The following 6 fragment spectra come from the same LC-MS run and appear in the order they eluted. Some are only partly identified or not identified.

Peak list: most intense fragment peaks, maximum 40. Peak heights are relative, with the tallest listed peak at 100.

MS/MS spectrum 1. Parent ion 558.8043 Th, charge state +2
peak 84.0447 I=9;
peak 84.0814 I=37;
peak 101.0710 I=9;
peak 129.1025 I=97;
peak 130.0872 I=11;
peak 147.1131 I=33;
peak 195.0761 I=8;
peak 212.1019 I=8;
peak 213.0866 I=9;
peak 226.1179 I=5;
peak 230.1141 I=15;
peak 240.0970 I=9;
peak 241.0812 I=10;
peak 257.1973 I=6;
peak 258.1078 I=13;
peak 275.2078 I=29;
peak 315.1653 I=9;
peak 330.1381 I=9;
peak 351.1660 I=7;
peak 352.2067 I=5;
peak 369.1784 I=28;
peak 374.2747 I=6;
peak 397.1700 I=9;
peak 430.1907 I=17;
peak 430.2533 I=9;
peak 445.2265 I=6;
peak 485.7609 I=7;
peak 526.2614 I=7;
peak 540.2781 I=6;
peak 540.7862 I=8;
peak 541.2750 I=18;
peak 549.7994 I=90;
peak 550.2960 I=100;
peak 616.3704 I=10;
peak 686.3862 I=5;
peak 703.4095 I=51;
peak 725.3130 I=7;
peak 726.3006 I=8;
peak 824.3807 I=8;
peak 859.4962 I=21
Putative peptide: QEGVSNQVKK (confidence 99%)
Calculated mass: 1115.5935 Da
Measured neutral mass: 1115.594 Da
Order not shown by the fragments: Q1-E2, G3-V4, N6-Q7
Matched peaks: 84.0447 [immonium E-H2O] | 84.0814 [immonium K-NH3] | 101.0710 [a1] | 129.1025 [y1-H2O] | 130.0872 [y1-NH3] | 147.1131 [y1] | 230.1141 [a2] | 240.0970 [b2-H2O] | 241.0812 [b2-NH3] | 257.1973 [y2-H2O] | 258.1078 [b2] | 275.2078 [y2] | 330.1381 [SNQ internal] | 352.2067 [y6^2] | 374.2747 [y3] | 397.1700 [b4-NH3] | 430.2533 [y8^2] | 549.7994 [precursor-H2O^2] | 550.2960 [precursor-NH3^2] | 616.3704 [y5] | 686.3862 [y6-NH3] | 703.4095 [y6] | 725.3130 [b7-H2O] | 726.3006 [b7-NH3] | 824.3807 [b8-H2O] | 859.4962 [y8]

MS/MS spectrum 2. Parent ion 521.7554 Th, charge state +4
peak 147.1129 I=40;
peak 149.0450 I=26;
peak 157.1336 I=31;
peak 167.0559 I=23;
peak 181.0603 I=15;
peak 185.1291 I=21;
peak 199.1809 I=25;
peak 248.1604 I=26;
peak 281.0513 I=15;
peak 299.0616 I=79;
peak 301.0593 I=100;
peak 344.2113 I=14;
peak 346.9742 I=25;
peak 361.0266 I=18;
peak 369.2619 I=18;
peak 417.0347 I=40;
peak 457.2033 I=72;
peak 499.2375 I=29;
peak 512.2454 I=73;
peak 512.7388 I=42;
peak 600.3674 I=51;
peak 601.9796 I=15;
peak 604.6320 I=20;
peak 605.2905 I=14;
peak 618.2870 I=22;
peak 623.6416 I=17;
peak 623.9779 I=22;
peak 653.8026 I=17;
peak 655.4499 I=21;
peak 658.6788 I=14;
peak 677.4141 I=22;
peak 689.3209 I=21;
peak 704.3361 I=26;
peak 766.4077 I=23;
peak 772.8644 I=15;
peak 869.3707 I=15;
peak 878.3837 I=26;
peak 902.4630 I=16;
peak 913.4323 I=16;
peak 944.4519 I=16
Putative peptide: QSGPGLHNQDHFYQQVTK (confidence 90%)
Calculated mass: 2082.9872 Da
Measured neutral mass: 2082.992 Da
Order not shown by the fragments: Q1-S2, P4-L6, N8-F12, Y13-V16
Matched peaks: 147.1129 [y1] | 248.1604 [y2] | 604.6320 [y15^3] | 623.6416 [y16^3] | 623.9779 [y16^3+i] | 704.3361 [y11^2] | 766.4077 [y6] | 772.8644 [y12^2]

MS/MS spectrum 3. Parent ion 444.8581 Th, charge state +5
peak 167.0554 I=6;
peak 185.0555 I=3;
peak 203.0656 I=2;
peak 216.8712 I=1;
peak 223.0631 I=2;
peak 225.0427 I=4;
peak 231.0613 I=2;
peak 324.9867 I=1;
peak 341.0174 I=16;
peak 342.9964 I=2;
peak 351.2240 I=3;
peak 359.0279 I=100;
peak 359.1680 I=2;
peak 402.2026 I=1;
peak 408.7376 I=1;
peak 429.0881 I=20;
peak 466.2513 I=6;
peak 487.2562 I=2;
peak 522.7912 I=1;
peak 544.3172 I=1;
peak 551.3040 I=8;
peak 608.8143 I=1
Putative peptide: RISHEVSPVKPIAVREFQK (confidence 60%); or anything else (confidence 40%)
Measured neutral mass: 2219.254 Da
Matched peaks: 544.3172 [y9^2]

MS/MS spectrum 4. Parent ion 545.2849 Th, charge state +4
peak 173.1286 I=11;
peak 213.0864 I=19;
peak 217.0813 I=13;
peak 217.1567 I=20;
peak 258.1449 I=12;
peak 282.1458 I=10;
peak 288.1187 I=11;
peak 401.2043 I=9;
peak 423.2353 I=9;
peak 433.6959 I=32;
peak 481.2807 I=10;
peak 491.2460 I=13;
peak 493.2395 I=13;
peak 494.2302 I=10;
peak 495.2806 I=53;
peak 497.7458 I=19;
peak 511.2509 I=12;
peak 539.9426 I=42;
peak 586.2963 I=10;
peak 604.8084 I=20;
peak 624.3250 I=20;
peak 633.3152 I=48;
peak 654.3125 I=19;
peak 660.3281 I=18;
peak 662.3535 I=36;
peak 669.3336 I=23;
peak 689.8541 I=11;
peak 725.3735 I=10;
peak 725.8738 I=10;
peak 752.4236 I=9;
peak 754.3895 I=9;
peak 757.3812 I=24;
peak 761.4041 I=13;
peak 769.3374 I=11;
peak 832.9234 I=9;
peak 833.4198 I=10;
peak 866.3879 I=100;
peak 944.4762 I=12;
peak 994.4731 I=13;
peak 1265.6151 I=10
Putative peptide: LSEALGSAALPSHSSAISQHSK (confidence 90%)
Calculated mass: 2177.1077 Da
Measured neutral mass: 2177.110 Da
Order not shown by the fragments: L1-A4, G6-A8, P11-H13, S14-I17, S18-K22
Matched peaks: 173.1286 [a2] | 401.2043 [b4] | 586.2963 [y5] | 633.3152 [y12^2] | 689.8541 [y13^2] | 725.3735 [y14^2] | 725.8738 [y14^2+i] | 832.9234 [y17^2] | 833.4198 [y17^2+i] | 944.4762 [y9] | 1265.6151 [y12]
Probable co-eluting peptide: QGLETLKPDYSEQK/3 at m/z 545.95, with 491.2460 [y4] | 654.3125 [y5] | 769.3374 [y6] | 866.3879 [y7]

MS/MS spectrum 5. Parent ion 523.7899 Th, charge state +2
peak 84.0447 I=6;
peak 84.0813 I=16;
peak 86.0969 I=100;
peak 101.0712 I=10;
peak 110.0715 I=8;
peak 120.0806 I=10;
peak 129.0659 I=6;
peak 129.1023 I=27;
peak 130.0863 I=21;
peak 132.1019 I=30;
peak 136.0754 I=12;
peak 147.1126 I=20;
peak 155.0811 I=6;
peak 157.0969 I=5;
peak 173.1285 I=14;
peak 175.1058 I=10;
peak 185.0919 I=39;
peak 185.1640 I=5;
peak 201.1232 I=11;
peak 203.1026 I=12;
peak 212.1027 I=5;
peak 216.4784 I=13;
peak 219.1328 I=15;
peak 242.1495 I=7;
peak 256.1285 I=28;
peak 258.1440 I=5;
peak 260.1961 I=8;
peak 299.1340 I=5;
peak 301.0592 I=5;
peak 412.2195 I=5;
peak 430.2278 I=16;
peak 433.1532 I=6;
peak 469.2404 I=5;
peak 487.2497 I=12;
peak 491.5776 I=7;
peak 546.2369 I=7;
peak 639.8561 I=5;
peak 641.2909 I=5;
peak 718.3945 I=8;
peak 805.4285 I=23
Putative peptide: GAISSEEIIK (confidence 99%)
Calculated mass: 1045.5655 Da
Measured neutral mass: 1045.565 Da
Order not shown by the fragments: G1-A2, S5-I8
Matched peaks: 84.0447 [immonium E-H2O] | 84.0813 [immonium K-NH3] | 86.0969 [immonium L/I] | 101.0712 [a2] | 129.0659 [b2] | 129.1023 [y1-H2O] | 130.0863 [y1-NH3] | 147.1126 [y1] | 242.1495 [b3] | 260.1961 [y2] | 433.1532 [SSEE internal] | 718.3945 [y6] | 805.4285 [y7]

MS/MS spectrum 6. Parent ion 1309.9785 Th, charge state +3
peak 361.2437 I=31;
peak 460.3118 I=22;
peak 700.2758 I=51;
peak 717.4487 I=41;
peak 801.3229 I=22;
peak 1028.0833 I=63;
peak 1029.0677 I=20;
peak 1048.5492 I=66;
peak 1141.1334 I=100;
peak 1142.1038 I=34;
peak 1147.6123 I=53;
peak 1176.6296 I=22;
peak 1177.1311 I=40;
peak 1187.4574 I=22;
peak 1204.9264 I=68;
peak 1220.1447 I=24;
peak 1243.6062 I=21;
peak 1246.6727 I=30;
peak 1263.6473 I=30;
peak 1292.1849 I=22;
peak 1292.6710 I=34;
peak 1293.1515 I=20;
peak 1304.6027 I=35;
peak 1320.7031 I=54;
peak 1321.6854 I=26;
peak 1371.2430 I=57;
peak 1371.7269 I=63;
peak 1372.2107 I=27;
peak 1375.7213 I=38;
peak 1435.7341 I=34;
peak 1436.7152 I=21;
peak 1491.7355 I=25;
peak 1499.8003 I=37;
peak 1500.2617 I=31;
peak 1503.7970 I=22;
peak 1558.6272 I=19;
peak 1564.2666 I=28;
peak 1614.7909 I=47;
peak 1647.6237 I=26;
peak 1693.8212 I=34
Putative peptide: AEDPEGTTEQETGGSSAPEPLEVIKEVVSEDGTVVTIK (confidence 99%)
Calculated mass: 3926.9008 Da
Measured neutral mass: 3926.914 Da
Order not shown by the fragments: A1-D3, P4-T7, G14-S15, P18-E19, P20-I24, S29-D31, G32-V34, T36-K38
Matched peaks: 361.2437 [y3] | 460.3118 [y4] | 700.2758 [b7] | 717.4487 [y7] | 801.3229 [b8] | 1028.0833 [y19^2] | 1048.5492 [y10] | 1141.1334 [y21^2] | 1147.6123 [y11] | 1176.6296 [y22^2] | 1177.1311 [y22^2+i] | 1187.4574 [b11] | 1204.9264 [y35^3] | 1220.1447 [y23^2] | 1246.6727 [y12] | 1292.1849 [y25^2] | 1320.7031 [y26^2] | 1371.2430 [y27^2] | 1375.7213 [y13] | 1435.7341 [y28^2] | 1499.8003 [y29^2] | 1503.7970 [y14] | 1558.6272 [b16-H2O] | 1614.7909 [y31^2]

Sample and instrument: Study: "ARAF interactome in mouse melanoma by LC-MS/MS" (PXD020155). Taxonomy: Mus musculus. Sample details: strain: NRAS-mutated mouse melanoma cells; material: cultured melanoma cells; medium: HAM F-12 with 10% fetal bovine serum; extract: anti-ARAF immunoprecipitation, on-bead tryptic digest. Enzyme: trypsin. Mass spectrometer: Q Exactive HF-X. Fragmentation method: HCD.